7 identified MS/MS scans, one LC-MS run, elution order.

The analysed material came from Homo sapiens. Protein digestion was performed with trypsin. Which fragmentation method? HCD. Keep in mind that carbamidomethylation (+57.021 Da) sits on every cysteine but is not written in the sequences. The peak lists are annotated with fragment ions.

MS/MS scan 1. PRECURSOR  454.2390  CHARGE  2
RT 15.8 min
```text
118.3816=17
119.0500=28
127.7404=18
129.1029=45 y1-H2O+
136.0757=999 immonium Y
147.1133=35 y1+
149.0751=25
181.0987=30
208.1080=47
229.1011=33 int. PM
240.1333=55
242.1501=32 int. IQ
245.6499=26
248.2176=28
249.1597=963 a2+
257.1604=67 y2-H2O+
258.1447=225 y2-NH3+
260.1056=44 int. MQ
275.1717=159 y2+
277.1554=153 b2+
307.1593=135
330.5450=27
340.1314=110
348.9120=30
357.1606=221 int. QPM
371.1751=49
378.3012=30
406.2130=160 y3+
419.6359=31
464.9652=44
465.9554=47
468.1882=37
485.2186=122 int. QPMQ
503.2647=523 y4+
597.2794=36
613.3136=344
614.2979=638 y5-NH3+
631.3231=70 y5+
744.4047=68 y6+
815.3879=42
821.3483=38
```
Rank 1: YIQPMQK (high)

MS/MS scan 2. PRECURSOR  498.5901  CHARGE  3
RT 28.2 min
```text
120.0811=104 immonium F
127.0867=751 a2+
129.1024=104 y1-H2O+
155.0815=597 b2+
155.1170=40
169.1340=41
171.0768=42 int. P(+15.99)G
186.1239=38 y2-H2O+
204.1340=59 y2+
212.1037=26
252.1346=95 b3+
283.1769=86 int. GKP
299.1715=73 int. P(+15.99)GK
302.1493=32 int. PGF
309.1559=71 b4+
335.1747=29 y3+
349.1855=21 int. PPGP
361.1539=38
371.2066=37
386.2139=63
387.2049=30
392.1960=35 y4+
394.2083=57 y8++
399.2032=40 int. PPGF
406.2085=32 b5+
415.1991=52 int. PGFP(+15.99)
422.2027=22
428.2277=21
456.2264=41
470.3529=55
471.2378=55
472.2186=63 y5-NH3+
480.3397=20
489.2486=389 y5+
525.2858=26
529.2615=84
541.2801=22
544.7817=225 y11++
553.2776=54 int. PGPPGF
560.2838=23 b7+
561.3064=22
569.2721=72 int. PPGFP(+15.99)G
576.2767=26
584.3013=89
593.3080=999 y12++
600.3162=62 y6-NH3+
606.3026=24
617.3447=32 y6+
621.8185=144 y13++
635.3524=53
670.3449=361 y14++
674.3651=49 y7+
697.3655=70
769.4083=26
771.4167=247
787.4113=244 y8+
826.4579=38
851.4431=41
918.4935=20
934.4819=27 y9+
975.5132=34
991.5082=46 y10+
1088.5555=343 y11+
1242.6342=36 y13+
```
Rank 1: GPPGPPGFP(+15.99)GKPGMGK (fairly high)

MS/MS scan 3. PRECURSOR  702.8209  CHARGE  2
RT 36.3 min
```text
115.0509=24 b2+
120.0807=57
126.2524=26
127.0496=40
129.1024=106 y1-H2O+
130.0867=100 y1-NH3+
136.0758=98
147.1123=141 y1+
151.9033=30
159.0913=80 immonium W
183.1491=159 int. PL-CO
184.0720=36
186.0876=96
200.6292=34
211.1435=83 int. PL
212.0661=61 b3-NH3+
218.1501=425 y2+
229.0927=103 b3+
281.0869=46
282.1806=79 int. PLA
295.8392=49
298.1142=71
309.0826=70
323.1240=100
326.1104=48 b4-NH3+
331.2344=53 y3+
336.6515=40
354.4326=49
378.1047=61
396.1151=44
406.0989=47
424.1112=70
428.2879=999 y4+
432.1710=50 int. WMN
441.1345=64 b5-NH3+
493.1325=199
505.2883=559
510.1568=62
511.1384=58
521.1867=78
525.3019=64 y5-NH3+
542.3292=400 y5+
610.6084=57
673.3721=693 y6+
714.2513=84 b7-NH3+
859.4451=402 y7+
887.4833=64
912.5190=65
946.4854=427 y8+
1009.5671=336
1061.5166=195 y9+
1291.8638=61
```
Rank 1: GGNNDSWMNPLAK isolated at M+1 (fairly high)

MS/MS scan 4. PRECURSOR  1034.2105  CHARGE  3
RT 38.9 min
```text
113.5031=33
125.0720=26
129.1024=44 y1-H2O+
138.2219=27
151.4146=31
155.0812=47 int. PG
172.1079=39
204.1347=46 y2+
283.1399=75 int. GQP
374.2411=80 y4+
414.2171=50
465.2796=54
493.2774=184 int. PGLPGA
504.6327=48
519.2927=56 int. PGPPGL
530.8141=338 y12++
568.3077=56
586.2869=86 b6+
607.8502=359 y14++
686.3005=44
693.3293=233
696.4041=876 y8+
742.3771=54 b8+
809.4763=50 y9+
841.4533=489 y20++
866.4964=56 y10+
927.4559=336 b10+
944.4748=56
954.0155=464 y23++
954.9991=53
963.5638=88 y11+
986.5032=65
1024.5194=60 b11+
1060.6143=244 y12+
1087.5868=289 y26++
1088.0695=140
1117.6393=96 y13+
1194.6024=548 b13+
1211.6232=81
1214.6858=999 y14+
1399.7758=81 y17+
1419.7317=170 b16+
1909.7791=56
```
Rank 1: GLKGDN(+0.98)GVGQPGLPGAPGQGGAPGPPGLPGPAGLGK (fairly high)

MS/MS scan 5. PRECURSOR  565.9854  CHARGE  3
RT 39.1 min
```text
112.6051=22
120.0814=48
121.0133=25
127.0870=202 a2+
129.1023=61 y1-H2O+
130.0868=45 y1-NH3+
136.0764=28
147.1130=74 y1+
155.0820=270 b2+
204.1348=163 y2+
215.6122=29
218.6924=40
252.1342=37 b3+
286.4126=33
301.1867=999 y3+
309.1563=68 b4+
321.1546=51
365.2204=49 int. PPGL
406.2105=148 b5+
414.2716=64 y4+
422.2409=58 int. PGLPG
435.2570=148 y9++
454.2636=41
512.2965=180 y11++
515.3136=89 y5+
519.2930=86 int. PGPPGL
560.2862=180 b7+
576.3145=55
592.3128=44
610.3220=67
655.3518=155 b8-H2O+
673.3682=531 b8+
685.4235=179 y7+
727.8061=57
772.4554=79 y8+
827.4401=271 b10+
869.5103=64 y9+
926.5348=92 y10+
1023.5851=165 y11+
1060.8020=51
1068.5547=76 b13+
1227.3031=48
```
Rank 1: GPPGPPGLPGPSGITIPGK (high)

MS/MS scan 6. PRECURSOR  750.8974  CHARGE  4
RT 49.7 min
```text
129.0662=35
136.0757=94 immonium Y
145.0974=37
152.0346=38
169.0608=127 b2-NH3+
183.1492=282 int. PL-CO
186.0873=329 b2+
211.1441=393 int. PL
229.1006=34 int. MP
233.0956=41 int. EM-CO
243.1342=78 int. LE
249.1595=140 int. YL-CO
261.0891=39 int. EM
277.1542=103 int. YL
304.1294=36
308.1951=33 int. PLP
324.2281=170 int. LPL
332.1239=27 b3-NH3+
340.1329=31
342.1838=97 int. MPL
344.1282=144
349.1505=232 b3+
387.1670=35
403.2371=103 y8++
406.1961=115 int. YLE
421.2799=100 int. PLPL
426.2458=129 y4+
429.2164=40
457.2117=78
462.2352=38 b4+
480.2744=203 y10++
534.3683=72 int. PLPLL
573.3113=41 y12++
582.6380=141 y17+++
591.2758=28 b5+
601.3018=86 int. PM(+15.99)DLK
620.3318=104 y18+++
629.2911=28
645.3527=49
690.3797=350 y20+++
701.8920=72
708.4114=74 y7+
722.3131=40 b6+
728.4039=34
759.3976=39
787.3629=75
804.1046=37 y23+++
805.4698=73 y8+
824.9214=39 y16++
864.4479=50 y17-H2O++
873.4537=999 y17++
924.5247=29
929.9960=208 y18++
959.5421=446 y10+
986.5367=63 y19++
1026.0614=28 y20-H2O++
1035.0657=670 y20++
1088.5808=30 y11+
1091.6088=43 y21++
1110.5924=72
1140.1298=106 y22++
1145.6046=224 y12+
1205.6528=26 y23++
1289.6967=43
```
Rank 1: GQYLEMPLPLLPM(+15.99)DLKGEPGPPGKPGPR (high)

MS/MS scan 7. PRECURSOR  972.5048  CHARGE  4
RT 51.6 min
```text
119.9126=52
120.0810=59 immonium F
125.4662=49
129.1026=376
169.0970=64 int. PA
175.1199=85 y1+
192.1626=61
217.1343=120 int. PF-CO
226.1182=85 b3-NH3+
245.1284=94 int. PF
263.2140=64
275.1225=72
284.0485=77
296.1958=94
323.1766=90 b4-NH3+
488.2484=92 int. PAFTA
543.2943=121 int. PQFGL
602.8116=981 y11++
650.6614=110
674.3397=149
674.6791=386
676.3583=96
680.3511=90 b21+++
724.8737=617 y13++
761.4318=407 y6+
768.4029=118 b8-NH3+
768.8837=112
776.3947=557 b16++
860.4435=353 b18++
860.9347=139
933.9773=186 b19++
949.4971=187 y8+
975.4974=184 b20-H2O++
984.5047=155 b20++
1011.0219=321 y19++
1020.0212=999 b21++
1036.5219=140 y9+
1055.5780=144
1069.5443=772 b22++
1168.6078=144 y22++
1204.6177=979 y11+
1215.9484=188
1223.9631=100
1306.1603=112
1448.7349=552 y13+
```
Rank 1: GGKPQFGLGELSAHATPAFTAVLTSPFPASGMPVKFDR (fairly high)